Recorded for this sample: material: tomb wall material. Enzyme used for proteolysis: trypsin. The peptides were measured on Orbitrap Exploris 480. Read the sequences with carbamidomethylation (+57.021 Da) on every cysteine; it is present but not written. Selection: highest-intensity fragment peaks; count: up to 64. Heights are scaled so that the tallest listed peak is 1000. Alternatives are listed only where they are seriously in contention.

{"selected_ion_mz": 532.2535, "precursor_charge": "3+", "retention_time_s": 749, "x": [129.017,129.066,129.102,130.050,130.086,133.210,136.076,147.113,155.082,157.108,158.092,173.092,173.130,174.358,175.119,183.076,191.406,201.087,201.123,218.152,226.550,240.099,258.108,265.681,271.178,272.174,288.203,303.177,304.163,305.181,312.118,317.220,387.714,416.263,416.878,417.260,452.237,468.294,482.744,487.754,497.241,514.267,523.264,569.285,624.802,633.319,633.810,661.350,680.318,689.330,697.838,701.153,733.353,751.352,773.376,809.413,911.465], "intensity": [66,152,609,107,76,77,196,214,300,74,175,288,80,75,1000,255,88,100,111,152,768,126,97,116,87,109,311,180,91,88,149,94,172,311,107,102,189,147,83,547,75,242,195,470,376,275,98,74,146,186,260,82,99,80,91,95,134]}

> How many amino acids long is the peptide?
13 residues.

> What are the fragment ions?
136.076 imm. Y, 157.108 y1-H2O, 158.092 y1-NH3, 173.092 a2, 175.119 y1, 183.076 b2-H2O, 201.087 b2, 240.099 int(EQ-H2O), 258.108 int(EQ), 265.681 y4++, 312.118 b3-H2O, 387.714 y6++, 452.237 y7++, 487.754 y8++, 569.285 y9++, 624.802 y10-NH3++, 633.319 y10++, 689.330 y11-NH3++, 697.838 y11++, 733.353 y12++

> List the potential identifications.
EAEQYAEEDAKRR
Certainty: 99%